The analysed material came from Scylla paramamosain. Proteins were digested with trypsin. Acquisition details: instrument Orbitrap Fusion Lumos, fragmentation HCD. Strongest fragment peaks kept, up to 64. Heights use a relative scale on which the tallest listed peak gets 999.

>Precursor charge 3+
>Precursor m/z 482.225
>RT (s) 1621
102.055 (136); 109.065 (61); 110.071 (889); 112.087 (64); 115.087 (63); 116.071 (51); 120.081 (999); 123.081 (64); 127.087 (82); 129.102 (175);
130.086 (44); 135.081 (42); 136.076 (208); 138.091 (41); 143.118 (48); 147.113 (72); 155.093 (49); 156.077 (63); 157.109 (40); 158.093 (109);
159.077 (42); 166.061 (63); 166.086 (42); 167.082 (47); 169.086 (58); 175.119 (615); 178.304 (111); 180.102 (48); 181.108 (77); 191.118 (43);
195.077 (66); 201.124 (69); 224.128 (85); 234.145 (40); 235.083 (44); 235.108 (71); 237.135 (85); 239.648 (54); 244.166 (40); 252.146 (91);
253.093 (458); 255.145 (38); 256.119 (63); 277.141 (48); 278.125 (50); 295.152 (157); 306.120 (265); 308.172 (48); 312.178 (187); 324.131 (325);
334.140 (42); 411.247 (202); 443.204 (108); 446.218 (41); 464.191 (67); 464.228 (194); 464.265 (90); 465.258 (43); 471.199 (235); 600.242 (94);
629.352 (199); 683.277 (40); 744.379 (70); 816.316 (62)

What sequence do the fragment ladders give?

The precursor at m/z 482.225 with charge 3+ has a neutral mass of 1443.653 Da.

The y series is read from the C-terminus and starts from water plus a proton (19.018):
y1 175.119: +156.101 = R
y2 312.178: +137.059 = H
y3 411.247: +99.069 = V
y5 629.352: +218.105 = a gap (could be A + F, in either order)
y6 744.379: +115.027 = D
MH+ exceeds the last y ion by 700.28, corresponding to a gap, not read here

From a start of one proton (1.007), the b ions read from the N-terminal end:
b2 253.093: +252.086 = a gap (could be D + H, in either order)
b3 324.131: +71.038 = A
b4 471.199: +147.068 = F
b5 600.242: +129.043 = E
b7 816.316: +216.074 = a gap (could be C + L/I, or D + T, or E + S, in either order)

Between the cleavages of b 600.242 and y 744.379, by the precursor mass: 101.05 = T

These singly charged ions give only part of the sequence: (252.086 Da)AFETD(218.105 Da)VHR.

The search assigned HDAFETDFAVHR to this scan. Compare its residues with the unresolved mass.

- HD: calculated 252.086, observed 252.086
- FA: calculated 218.106, observed 218.105
Peptide mass: 1443.653 Da (calculated).

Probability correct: 99%
Identified fragments: y_1 at 175.119, y_2 at 312.178, y_3 at 411.247, y_5 at 629.352, y_6 at 744.379, b_2 at 253.093, b_3 at 324.131, b_4 at 471.199, b_5 at 600.242, b_7 at 816.316, y_1-H2O at 157.109, y_1-NH3 at 158.093, y_2-NH3 at 295.152, y_4-NH3 at 465.258, b_2-H2O at 235.083, b_3-H2O at 306.120, b_6-H2O at 683.277, a_4 at 443.204, VH internal at 237.135, AVH internal at 308.172, DAF internal at 334.140, immonium E at 102.055, immonium H at 110.071, immonium R-NH3 at 112.087, immonium F at 120.081